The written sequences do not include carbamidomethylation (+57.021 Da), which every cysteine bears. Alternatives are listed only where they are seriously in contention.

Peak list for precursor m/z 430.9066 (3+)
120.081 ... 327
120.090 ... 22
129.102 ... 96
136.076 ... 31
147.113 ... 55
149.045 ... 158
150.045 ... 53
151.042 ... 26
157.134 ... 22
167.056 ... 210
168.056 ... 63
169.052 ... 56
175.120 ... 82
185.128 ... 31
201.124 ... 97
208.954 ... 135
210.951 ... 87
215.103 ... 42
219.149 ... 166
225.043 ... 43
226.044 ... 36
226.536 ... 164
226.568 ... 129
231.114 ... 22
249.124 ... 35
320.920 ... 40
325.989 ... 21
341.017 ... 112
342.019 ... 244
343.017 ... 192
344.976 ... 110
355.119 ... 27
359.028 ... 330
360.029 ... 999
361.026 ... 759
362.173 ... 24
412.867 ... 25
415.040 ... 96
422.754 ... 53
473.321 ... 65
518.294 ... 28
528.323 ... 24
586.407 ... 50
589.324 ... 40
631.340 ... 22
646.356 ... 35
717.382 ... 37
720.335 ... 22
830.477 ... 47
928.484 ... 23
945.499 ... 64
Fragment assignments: 147.113 -> y1 +K | 518.294 -> y4 +KQD | 646.356 -> y5 +Q | 717.382 -> y6 +A | 830.477 -> y7 +L | 945.499 -> y8 +D | 129.102 -> y1-H2O | 928.484 -> y8-NH3 | 219.149 -> a2 | 120.081 -> imm F
Best match: VFVDLAQKQDK
Chance of being right: 90%
Modifications: none; Molecular formula: C58H95N15O18; Explained intensity: 15%; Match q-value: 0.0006; Precursor neutral mass: 1289.698 Da; Order taken from the database: V1-V3, K8-D10

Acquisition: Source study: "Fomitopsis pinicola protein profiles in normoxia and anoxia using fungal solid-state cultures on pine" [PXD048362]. Sample species: Fomitopsis pinicola. For digestion, trypsin was used. The instrument used was Orbitrap Exploris 480.